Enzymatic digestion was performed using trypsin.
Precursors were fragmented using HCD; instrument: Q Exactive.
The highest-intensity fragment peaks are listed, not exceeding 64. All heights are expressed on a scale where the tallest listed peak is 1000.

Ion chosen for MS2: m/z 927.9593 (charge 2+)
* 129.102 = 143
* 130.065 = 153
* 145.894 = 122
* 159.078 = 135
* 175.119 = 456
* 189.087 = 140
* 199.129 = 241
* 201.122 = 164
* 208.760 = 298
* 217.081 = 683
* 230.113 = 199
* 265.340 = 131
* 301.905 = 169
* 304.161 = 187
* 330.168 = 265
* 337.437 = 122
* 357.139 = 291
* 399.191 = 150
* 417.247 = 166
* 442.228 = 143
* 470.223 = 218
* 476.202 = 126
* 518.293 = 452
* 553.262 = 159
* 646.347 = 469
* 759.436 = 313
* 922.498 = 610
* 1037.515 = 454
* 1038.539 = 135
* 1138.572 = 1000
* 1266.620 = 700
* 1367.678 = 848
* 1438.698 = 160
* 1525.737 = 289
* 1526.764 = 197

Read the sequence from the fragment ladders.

The uncharged mass of the precursor at m/z 927.9593 (2+) is 1853.904 Da.

The y series goes from the C-terminus, and its starting value is water plus a proton (19.018):
y1 175.119: +156.101 = R
y2 304.161: +129.042 = E
y3 417.247: +113.086 = L/I
y4 518.293: +101.046 = T
y5 646.347: +128.054 = Q
y6 759.436: +113.089 = L/I
y7 922.498: +163.062 = Y
y8 1037.515: +115.017 = D
y9 1138.572: +101.057 = T
y10 1266.620: +128.048 = Q
y11 1367.678: +101.058 = T
y13 1525.737: +158.059 = a gap that may be A + S, or G + T (this step gives no order)
Subtracting the last y ion from MH+: 329.17 = a gap, left open

Reading the b ions from the N-terminus, with a proton (1.007) as the start:
b2 217.081: +216.074 = a gap that may be D + T, or E + S (this step gives no order)
b3 330.168: +113.087 = L/I

Together the steps give <gap 216.074>L<gap 158.059>TQTDYLQTLER, with each open stretch written as its mass. L = Leu or Ile.

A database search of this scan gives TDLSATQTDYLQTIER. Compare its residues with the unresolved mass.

- TD: calculated 216.075, observed 216.074
- SA: calculated 158.069, observed 158.059
Whole peptide: calculated 1853.901 Da, measured 1853.904.

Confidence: 99%
Ion assignments:
m/z 175.119: y1 +R
m/z 304.161: y2 +E
m/z 417.247: y3 +I
m/z 518.293: y4 +T
m/z 646.347: y5 +Q
m/z 759.436: y6 +L
m/z 922.498: y7 +Y
m/z 1037.515: y8 +D
m/z 1138.572: y9 +T
m/z 1266.620: y10 +Q
m/z 1367.678: y11 +T
m/z 1525.737: y13 +SA
m/z 217.081: b2 +TD
m/z 330.168: b3 +L
m/z 399.191: b4-H2O
m/z 470.223: b5-H2O
m/z 189.087: a2
m/z 159.078: int. SA
m/z 201.122: int. LS
m/z 230.113: int. TQ